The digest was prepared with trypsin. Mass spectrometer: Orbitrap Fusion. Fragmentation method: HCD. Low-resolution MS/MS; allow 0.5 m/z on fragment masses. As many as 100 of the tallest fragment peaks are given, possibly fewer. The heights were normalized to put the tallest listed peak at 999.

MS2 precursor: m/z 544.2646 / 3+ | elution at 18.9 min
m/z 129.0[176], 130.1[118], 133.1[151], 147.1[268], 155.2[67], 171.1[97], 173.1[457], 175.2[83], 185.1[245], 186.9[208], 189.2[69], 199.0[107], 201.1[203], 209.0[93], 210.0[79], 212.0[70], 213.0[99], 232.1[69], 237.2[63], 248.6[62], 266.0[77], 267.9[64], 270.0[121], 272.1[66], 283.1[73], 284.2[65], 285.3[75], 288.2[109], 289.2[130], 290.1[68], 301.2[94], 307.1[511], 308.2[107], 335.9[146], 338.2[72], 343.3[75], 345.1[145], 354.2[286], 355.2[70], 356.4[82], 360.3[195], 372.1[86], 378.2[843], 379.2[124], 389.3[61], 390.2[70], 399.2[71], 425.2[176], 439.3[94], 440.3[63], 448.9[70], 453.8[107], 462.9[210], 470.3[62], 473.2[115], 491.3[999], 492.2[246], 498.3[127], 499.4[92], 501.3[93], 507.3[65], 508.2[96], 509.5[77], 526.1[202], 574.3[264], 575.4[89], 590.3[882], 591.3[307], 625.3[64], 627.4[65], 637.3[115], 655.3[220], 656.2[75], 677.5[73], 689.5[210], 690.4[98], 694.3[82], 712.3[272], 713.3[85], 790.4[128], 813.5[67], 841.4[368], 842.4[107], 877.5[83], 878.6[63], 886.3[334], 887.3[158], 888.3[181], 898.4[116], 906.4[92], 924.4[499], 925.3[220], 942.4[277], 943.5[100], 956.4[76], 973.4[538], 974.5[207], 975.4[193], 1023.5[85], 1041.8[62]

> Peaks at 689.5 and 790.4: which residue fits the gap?
Between the peaks lies a gap of 100.9, matching threonine (T), for which the residue mass is 101.0.

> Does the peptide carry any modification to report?
Yes. Modification entry: carbamidomethylation on C14.

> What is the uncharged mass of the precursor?
(m/z − 1.00728) × 3 = 1629.772 Da.

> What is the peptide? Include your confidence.
SEHATEGETVVLAC(+57.02)K, probability 99%

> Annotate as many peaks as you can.
y1 at 147.1, a2 at 189.2, b2-H2O at 199.0, y2-H2O at 289.2, y2 at 307.1, b3 at 354.2, b3 isotope at 355.2, y3 at 378.2, y3 isotope at 379.2, b4 at 425.2, b9-H2O++ at 462.9, y4-H2O at 473.2, y4 at 491.3, y4 isotope at 492.2, a5 at 498.3, b5-H2O at 508.2, b5 at 526.1, y5 at 590.3, y5 isotope at 591.3, b6 at 655.3, b6 isotope at 656.2, y6 at 689.5, y6 isotope at 690.4, b7-H2O at 694.3, b7 at 712.3, b7 isotope at 713.3, y7 at 790.4, b8 at 841.4, b8 isotope at 842.4, b9-H2O at 924.4, b9-H2O isotope at 925.3, b9 at 942.4, b9 isotope at 943.5, b10-H2O at 1023.5

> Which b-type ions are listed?
b3, b4, b5, b6, b7, b8 and b9.